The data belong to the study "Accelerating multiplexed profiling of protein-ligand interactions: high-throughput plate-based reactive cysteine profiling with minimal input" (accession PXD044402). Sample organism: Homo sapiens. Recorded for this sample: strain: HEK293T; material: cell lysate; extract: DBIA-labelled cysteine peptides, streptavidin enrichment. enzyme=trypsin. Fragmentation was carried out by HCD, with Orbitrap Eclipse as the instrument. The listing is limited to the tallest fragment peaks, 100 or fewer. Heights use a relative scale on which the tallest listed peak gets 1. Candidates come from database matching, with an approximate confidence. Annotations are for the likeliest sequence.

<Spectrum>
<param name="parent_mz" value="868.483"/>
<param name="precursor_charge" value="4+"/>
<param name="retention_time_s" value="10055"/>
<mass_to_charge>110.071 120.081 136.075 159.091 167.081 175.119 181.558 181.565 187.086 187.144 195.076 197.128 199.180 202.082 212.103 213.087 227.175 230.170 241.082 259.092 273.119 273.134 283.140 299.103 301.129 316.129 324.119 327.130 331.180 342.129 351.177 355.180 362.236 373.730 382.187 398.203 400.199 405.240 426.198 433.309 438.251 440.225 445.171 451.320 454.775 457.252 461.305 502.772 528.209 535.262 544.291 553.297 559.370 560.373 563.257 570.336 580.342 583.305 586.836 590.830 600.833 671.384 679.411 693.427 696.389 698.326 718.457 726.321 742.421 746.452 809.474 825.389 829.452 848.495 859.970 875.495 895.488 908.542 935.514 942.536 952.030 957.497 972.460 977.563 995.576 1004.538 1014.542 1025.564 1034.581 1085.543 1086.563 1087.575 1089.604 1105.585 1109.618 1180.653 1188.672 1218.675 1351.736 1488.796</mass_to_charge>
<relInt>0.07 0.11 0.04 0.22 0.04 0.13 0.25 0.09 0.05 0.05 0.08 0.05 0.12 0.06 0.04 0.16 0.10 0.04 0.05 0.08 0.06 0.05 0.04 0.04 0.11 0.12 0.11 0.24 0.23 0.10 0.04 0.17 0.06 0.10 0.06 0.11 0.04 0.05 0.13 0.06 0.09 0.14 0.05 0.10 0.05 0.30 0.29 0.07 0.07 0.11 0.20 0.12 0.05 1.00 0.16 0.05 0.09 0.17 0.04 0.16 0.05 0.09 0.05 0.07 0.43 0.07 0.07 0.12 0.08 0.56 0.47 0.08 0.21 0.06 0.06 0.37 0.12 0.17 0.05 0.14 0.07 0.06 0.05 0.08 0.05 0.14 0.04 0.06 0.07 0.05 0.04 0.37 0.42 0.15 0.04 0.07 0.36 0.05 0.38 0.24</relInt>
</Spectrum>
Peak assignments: 175.119 [y1 +R] | 457.252 [y4 +PNA] | 570.336 [y5 +I] | 671.384 [y6 +T] | 742.421 [y7 +A] | 829.452 [y8 +S] | 942.536 [y9 +L] | 1089.604 [y10 +F] | 1188.672 [y11 +V] | 1351.736 [y12 +Y] | 1488.796 [y13 +H] | 957.497 [y17 2+] | 362.236 [b1 +[TMTpro]-G] | 461.305 [b2 +V] | 560.373 [b3 +V] | 746.452 [b4 +W] | 875.495 [b5 +E] | 1004.538 [b6 +E] | 1105.585 [b7 +T] | 1218.675 [b8 +I] | 440.225 [y4-NH3] | 1087.575 [b7-H2O] | 433.309 [a2] | 718.457 [a4] | 199.180 [internal II-CO] | 212.103 [internal PN] | 213.087 [internal PD] | 227.175 [internal II] | 241.082 [internal EE-H2O] | 259.092 [internal EE] | 273.134 [internal HY-CO] | 283.140 [internal PNA] | 301.129 [internal HY] | 316.129 [internal WE] | 327.130 [internal PDN] | 351.177 [internal NVH] | 400.199 [internal VHY] | 426.198 [internal PDNV] | 445.171 [internal WEE] | 563.257 [internal PDNVH] | 726.321 [internal PDNVHY] | 110.071 [imm H] | 120.081 [imm F] | 136.075 [imm Y] | 159.091 [imm W]
Matches:
1) [TMTpro]-GVVWEETIILLPDNVHYVFLSATIPNAR, high
Elemental formula: C156[13C]7H253N37[15N]2O44
Protein: Exosome RNA helicase MTR4 (MTREX, P42285)
Residues: 263-290
Species: Homo sapiens
Precursor neutral mass: 3469.903 Da
Stretches of unproven order: P12-V15, P25-A27